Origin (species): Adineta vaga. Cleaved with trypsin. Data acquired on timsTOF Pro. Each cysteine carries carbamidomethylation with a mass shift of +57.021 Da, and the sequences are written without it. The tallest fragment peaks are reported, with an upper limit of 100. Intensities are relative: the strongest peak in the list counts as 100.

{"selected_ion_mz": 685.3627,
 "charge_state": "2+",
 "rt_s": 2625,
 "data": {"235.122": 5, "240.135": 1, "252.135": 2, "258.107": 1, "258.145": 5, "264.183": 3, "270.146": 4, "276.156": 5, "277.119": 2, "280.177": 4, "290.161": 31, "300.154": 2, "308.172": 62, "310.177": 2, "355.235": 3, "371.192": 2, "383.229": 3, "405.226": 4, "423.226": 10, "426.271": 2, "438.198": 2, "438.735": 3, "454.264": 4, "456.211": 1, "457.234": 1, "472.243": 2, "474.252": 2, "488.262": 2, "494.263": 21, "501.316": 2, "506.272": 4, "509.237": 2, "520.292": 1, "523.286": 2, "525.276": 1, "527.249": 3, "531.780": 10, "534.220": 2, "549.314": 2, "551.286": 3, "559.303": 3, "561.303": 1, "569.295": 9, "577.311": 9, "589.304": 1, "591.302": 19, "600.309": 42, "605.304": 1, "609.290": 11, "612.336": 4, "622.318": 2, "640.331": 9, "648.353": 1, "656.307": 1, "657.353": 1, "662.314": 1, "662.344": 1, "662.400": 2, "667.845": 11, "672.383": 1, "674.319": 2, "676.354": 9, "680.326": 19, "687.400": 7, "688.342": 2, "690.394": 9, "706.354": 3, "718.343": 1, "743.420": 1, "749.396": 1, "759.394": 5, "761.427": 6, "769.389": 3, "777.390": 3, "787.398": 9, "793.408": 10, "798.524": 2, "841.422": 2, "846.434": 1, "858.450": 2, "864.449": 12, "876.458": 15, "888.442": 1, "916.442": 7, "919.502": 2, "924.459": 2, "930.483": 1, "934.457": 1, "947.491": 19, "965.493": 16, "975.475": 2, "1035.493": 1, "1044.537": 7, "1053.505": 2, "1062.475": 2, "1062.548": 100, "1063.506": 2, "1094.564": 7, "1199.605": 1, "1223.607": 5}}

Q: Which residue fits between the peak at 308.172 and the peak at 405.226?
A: The spacing comes out at 97.054. That corresponds to proline (P), residue mass 97.053.

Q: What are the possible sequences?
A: GLHPTAIADAFEK, confident

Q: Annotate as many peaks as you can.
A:
276.156: y2+
423.226: y3+
494.263: y4+
609.290: y5+
680.326: y6+
793.408: y7+
864.449: y8+
965.493: y9+
1062.548: y10+
531.780: y10++
1199.605: y11+
600.309: y11++
308.172: b3+
405.226: b4+
506.272: b5+
577.311: b6+
690.394: b7+
761.427: b8+
876.458: b9+
438.735: b9++
947.491: b10+
474.252: b10++
1094.564: b11+
1223.607: b12+
258.145: y2-H2O+
662.314: y6-H2O+
846.434: y8-H2O+
1044.537: y10-H2O+
591.302: y11-H2O++
290.161: b3-H2O+
488.262: b5-H2O+
559.303: b6-H2O+
672.383: b7-H2O+
743.420: b8-H2O+
858.450: b9-H2O+
280.177: a3+
549.314: a6+
662.400: a7+
919.502: a10+
676.354: p-H2O++
252.135: internal PTA-H2O
258.107: internal ADA
270.146: internal PTA
277.119: internal FE
300.154: internal IAD
371.192: internal AIAD
383.229: internal PTAI
454.264: internal PTAIA
569.295: internal PTAIAD

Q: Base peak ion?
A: The m/z 1062.548 peak is y10+, meaning the last 10 residues (PTAIADAFEK), charge 1+.

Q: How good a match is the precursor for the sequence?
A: +5.2 ppm, based on a calculated m/z of 685.3592.

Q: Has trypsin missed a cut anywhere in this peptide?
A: There are none.

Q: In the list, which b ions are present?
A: b3, b4, b5, b6, b7, b8, b9, b10, b11 and b12.